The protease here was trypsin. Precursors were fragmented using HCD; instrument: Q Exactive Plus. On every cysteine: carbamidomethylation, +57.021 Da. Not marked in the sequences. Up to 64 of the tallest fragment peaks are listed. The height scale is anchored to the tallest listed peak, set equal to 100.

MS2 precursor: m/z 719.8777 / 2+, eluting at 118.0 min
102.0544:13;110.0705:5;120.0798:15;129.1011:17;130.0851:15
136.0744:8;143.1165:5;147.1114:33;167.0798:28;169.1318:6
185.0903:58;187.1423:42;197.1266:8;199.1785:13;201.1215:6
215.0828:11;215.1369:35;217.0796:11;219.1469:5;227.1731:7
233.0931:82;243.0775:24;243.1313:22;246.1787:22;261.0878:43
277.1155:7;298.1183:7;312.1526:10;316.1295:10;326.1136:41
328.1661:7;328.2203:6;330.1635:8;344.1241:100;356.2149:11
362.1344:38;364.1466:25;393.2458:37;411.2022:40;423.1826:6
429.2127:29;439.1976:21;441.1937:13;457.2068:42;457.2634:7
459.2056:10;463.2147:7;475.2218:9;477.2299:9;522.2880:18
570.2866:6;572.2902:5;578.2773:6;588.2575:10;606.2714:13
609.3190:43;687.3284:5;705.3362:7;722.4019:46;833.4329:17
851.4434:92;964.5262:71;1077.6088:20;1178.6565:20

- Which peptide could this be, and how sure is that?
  {"EMTLIELSEFVK": "firm, 99%"}

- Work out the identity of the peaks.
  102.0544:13 a1;110.0705:5 n/a;120.0798:15 imm. F;129.1011:17 y1-18;130.0851:15 y1-17
136.0744:8 n/a;143.1165:5 n/a;147.1114:33 y1;167.0798:28 n/a;169.1318:6 n/a
185.0903:58 n/a;187.1423:42 internal-TL-28;197.1266:8 internal-TL-18;199.1785:13 internal-LI-28;201.1215:6 internal-LS
215.0828:11 n/a;215.1369:35 internal-TL;217.0796:11 internal-SE;219.1469:5 n/a;227.1731:7 internal-LI
233.0931:82 a2;243.0775:24 b2-18;243.1313:22 internal-IE;246.1787:22 y2;261.0878:43 b2
277.1155:7 internal-EF;298.1183:7 n/a;312.1526:10 internal-ELS-18;316.1295:10 n/a;326.1136:41 n/a
328.1661:7 n/a;328.2203:6 internal-TLI;330.1635:8 internal-ELS;344.1241:100 b3-18;356.2149:11 internal-LIE
362.1344:38 b3;364.1466:25 internal-SEF;393.2458:37 y3;411.2022:40 n/a;423.1826:6 n/a
429.2127:29 n/a;439.1976:21 n/a;441.1937:13 n/a;457.2068:42 b4-18;457.2634:7 internal-TLIE
459.2056:10 internal-ELSE;463.2147:7 internal-SEFV;475.2218:9 b4;477.2299:9 internal-LSEF;522.2880:18 y4
570.2866:6 b5-18;572.2902:5 n/a;578.2773:6 n/a;588.2575:10 n/a;606.2714:13 n/a
609.3190:43 y5;687.3284:5 n/a;705.3362:7 n/a;722.4019:46 y6;833.4329:17 y7-18
851.4434:92 y7;964.5262:71 y8;1077.6088:20 y9;1178.6565:20 y10

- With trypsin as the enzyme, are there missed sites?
  None were missed.

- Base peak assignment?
  m/z 344.1241 represents b3-18, namely the first 3 residues (EMT), charge 1+ after loss of water.

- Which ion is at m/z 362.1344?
  The peak at m/z 362.1344 is assigned to b3, which represents the first 3 residues (EMT), charge 1+.